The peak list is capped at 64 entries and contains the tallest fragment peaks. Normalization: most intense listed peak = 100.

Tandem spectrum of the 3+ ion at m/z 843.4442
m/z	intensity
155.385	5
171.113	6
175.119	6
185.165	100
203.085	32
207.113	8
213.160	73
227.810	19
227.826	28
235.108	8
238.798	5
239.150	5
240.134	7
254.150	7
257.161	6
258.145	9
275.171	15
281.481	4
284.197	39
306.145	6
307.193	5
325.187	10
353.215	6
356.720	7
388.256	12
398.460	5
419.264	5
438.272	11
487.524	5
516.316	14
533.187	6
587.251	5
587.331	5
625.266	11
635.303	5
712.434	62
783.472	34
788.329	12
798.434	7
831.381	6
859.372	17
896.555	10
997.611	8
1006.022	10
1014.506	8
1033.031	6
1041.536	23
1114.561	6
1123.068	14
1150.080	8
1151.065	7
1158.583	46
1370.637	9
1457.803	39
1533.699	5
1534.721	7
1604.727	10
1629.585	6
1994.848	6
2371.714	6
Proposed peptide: IVAYASNSQHPSEFTIAPVGAIQK
Probability: 99%
Close rivals: n/a
Elemental formula: C114H178N30O35
Calculated mass: 2527.3071 Da
Precursor error: +1.5 ppm
Intensity explained: 69%
Backbone bonds with an ion: 12 of 23
Residues whose order the peaks leave open: I1-V2, S6-H10, P11-F14, P18-V19, G20-A21, Q23-K24
Fragment matches:
| m/z | ion |
|---|---|
| 171.11 | int VA |
| 185.17 | a2 |
| 207.11 | int AY-CO |
| 213.16 | b2 |
| 235.11 | int AY |
| 254.15 | int PVG |
| 257.16 | y2-H2O |
| 258.15 | y2-NH3 |
| 275.17 | y2 |
| 284.20 | b3 |
| 306.15 | int AYA |
| 325.19 | int APVG |
| 356.72 | y7++ |
| 388.26 | y3 |
| 438.27 | int PVGAI |
| 516.32 | y5 |
| 712.43 | y7 |
| 783.47 | y8 |
| 896.56 | y9 |
| 997.61 | y10 |
| 1006.02 | y19++ |
| 1033.03 | y20-NH3++ |
| 1041.54 | y20++ |
| 1114.56 | y21-NH3++ |
| 1123.07 | y21++ |
| 1150.08 | y22-NH3++ |
| 1158.58 | y22++ |
| 1457.80 | y14 |

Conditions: The peptides come from proteins digested with trypsin. The instrument was Orbitrap Exploris 240.